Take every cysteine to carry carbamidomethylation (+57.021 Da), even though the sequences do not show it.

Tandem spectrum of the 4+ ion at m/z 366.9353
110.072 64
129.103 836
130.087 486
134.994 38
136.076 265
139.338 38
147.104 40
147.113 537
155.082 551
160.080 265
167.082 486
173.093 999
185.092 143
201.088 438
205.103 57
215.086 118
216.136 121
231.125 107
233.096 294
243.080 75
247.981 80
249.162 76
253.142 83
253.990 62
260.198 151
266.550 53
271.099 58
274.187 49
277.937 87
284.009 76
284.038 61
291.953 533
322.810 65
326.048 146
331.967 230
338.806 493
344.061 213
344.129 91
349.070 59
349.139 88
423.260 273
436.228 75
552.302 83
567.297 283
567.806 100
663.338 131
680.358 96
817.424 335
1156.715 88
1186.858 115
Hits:
1. AEMTSKHQEYLK - very strong
PTMs: none; Precursor mass error: +2.9 ppm; Intensity explained: 54%; Bond coverage: 8 of 11; Taxon: Homo sapiens; Observed mass: 1463.712 Da; Residues the ladder does not order: A1-E2, T4-K6
Fragment annotation:
- a(2), 173.093
- y(1)-18, 129.103
- y(1), 147.113
- y(1)-17, 130.087
- b(2), 201.088
- y(6), 817.424
- internal-MT, 233.096
- y(9)^2, 567.297
- y(3), 423.260
- Y immonium, 136.076
- y(2), 260.198
- y(5)-17, 663.338
- internal-SK, 216.136
- internal-MT-18, 215.086
- y(5), 680.358
- y(4), 552.302
- H immonium, 110.072

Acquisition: Organism of origin: Homo sapiens. Protease used: trypsin. MS2 fragmentation method: HCD.